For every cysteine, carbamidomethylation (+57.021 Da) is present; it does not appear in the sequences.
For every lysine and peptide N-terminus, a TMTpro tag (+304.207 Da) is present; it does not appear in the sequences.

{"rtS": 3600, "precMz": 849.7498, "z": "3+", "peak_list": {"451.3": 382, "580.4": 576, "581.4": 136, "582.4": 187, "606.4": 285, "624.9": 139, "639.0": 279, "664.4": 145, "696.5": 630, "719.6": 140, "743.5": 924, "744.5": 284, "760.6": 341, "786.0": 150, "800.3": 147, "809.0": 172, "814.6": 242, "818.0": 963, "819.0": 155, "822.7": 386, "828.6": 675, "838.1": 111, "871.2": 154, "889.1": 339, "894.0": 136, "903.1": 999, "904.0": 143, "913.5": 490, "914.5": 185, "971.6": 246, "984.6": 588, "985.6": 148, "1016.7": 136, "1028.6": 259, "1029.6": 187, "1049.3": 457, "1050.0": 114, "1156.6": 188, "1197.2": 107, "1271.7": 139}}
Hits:
  WN(deam)GHTDM(ox)IDQDGLYEK (0.95)
Modifications: deamidation on N2 and oxidation on M7
Elemental formula: C99[13C]14H169N23[15N]4O37S
Monoisotopic mass: 2546.2244 Da
Precursor mass error: +1.2 ppm
Intensity explained: 74%
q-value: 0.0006
Protein match: Prenylcysteine oxidase 1 (PCYOX1, Q9UHG3)
Species: Homo sapiens
Measured neutral mass: 2546.228 Da
Residues whose order the peaks leave open: W1-N2, G3-H4, T5-M7, G12-L13
Peak labels:
- y(1), 451.3
- y(2), 580.4
- y(2) iso1, 581.4
- b(7)++, 582.4
- b(2), 606.4
- b(8)++, 639.0
- b(9)++, 696.5
- y(3), 743.5
- y(3) iso1, 744.5
- b(10)++, 760.6
- b(4), 800.3
- b(11)-H2O++, 809.0
- b(11)++, 818.0
- b(13)-H2O++, 894.0
- b(13)++, 903.1
- y(5), 913.5
- y(5) iso1, 914.5
- y(14)++, 971.6
- b(14)++, 984.6
- y(6), 1028.6
- y(6) iso1, 1029.6
- b(15)++, 1049.3
- y(7), 1156.6
- y(8), 1271.7

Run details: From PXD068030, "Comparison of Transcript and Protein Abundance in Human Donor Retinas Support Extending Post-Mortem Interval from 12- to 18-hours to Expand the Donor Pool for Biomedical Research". Species: Homo sapiens. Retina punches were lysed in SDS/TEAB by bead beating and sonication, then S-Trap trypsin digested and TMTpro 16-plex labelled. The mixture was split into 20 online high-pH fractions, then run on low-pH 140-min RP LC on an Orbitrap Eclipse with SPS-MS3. Proteins were cut into peptides with trypsin. The instrument was Orbitrap Eclipse, and the fragmentation method was CID. Fragment masses are of low resolution, good to about 0.5 m/z.